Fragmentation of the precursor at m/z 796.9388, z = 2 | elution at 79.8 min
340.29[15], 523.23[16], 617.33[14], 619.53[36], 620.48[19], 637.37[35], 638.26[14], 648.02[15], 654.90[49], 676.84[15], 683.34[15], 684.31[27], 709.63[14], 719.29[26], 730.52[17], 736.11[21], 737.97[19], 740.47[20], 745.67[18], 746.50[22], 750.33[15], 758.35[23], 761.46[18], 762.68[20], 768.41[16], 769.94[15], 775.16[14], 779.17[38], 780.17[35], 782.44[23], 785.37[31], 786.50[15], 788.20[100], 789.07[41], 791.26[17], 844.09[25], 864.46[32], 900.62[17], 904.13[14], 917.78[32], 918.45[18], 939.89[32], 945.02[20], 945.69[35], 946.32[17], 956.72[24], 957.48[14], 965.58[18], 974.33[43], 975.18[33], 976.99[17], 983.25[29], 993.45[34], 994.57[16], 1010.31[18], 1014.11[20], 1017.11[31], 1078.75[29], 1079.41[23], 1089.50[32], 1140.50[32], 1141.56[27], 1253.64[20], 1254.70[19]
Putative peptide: LLIIFENINDNFK - 99%
Elemental formula: C75H117N17O21
Share of listed intensity explained: 27%
Bond coverage: 8 of 12
Organism: Mus musculus
Neutral mass: 1591.863 Da
Ions assigned: b3 340.29 | y4 523.23 | y5 637.37 | y5 isotope 638.26 | y12++ 740.47 | y6 750.33 | precursor-H2O++ 788.20 | y7 864.46 | b8 956.72 | y8 993.45 | y8 isotope 994.57 | y9 1140.50 | y9 isotope 1141.56 | y10 1253.64 | y10 isotope 1254.70

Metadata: The sample analysed here came from Mus musculus. Experimental condition: strain: C57BL/6; material: brain cortex. The protease here was trypsin. The measurements used Orbitrap Fusion Lumos as the mass spectrometer and CID for fragmentation. The fragment scans are low resolution (about ±0.5 m/z).